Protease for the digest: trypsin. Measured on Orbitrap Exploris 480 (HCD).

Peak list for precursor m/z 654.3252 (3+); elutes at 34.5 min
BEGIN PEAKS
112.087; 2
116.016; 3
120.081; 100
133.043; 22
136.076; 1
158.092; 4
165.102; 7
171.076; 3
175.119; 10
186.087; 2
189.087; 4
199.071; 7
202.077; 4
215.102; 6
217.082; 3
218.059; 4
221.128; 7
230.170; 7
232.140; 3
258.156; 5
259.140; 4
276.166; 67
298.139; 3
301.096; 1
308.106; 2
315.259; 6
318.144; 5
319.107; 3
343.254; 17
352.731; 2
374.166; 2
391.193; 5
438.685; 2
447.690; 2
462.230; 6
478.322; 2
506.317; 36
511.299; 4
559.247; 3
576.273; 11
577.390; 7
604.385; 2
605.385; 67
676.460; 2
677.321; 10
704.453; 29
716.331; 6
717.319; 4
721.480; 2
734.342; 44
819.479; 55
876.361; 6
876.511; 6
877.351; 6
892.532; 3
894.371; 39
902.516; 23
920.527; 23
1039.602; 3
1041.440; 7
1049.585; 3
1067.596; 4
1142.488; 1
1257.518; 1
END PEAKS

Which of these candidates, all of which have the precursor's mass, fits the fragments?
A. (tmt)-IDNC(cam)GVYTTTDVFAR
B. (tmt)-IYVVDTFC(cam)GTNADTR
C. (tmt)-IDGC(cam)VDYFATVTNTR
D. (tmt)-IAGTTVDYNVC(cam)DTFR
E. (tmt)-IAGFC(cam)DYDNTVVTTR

(B)
Totals of matched b and y ions: 2 for A, 19 for B, 3 for C, 2 for D and 3 for E.

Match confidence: confident
Fragment ions: 120.08 (imm. F), 276.17 (y2), 605.39 (b3), 819.48 (b5), 734.34 (y7), 894.37 (y8), 506.32 (b2), 704.45 (b4), 902.52 (b6-H2O), 920.53 (b6), 133.04 (imm. C(cam)), 343.25 (b1), 576.27 (y5), 175.12 (y1), 677.32 (y6), 230.17 (tag ion), 577.39 (a3), 199.07 (internal DT-H2O), 1041.44 (y9), 877.35 (y8-NH3), 462.23 (y4), 215.10 (internal VD), 315.26 (a1), 876.36 (y8-H2O), 716.33 (y7-H2O), 258.16 (y2-H2O), 391.19 (y3), 717.32 (y7-NH3), 189.09 (internal DT-CO), 158.09 (y1-NH3), 259.14 (y2-NH3), 1067.60 (b7), 218.06 (internal C(cam)G), 559.25 (y5-NH3), 892.53 (a6), 1049.59 (b7-H2O), 217.08 (internal DT), 319.11 (internal C(cam)GT), 1039.60 (a7), 478.32 (a2), 308.11 (internal FC(cam)), 374.17 (y3-NH3), 676.46 (a4), 438.69 (y8-H2O^2+), 186.09 (internal NA), 112.09 (imm. R-NH3), 447.69 (y8^2+), 1142.49 (y10), 1257.52 (y11), 301.10 (internal C(cam)GT-H2O), 136.08 (imm. Y)